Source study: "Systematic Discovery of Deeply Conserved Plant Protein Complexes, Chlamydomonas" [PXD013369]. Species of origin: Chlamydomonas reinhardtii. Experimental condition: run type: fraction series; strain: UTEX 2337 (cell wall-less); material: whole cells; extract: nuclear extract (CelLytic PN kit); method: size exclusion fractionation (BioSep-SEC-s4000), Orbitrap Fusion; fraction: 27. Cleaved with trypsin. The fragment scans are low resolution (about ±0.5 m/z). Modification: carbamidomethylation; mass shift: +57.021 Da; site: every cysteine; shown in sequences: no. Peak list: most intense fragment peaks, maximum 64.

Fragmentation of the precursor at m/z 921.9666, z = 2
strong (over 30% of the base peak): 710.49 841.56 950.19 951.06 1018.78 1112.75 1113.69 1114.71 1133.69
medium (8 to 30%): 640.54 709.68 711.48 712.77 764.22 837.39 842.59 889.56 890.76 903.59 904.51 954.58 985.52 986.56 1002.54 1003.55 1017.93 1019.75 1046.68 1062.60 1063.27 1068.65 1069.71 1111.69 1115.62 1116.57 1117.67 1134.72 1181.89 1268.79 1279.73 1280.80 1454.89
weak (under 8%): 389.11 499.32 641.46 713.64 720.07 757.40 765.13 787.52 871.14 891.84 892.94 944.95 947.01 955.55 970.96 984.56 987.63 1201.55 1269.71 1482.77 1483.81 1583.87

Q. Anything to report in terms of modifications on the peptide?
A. No, there is none to report.

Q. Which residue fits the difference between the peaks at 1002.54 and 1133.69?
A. gap=131.15; residue=methionine (M); residue mass=131.04

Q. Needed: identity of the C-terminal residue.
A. Lysine, K.

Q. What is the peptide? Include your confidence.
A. {"CVEWSLNLMPNPAALK": "99%"}

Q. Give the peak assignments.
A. y7 = 710.49 | y8 = 841.56 | b9 = 1133.69 | y7 isotope = 711.48 | b8 = 1002.54 | y10 = 1068.65 | b9 isotope = 1134.72 | y8 isotope = 842.59 | b8-NH3 = 985.52 | y9 = 954.58 | b8-NH3 isotope = 986.56 | y11 = 1181.89 | y10 isotope = 1069.71 | y12 = 1268.79 | b8 isotope = 1003.55 | b7 = 889.56 | y13 = 1454.89 | y5 = 499.32 | b6-H2O = 757.40 | y9 isotope = 955.55 | b8-H2O = 984.56 | y12 isotope = 1269.71 | b3 = 389.11

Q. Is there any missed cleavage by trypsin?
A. Count: 0.

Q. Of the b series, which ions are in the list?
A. b3, b7, b8 and b9.